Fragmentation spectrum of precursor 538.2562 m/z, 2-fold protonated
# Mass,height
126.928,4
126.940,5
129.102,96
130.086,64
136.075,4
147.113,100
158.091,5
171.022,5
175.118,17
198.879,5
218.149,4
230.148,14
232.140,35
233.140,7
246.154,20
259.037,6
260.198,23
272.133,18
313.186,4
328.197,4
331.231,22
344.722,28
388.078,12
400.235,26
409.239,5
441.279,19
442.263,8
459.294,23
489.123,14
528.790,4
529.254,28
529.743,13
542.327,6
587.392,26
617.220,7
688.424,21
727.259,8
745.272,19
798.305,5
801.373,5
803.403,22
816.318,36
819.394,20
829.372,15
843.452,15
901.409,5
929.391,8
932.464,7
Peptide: C[+39.9949]DETKQALK
Reliability: 75%
Not ruled out: none
Neutral mass: 1074.498 Da
Marked peaks: 129.102 [y1-H2O] | 130.086 [y1-NH3] | 147.113 [y1] | 230.148 [y4++] | 259.037 [b2] | 260.198 [y2] | 313.186 [int(QAL)] | 328.197 [int(KQA)] | 331.231 [y3] | 344.722 [y6++] | 388.078 [b3] | 400.235 [y7-H2O++] | 409.239 [y7++] | 441.279 [y4-H2O] | 442.263 [y4-NH3] | 459.294 [y4] | 489.123 [b4] | 529.254 [precursor-H2O++] | 529.743 [precursor-NH3++] | 587.392 [y5] | 617.220 [b5] | 688.424 [y6] | 727.259 [b6-H2O] | 745.272 [b6] | 798.305 [b7-H2O] | 816.318 [b7] | 901.409 [a8] | 929.391 [b8]

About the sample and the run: Proteolysis was carried out with trypsin. Ions fragmented via HCD.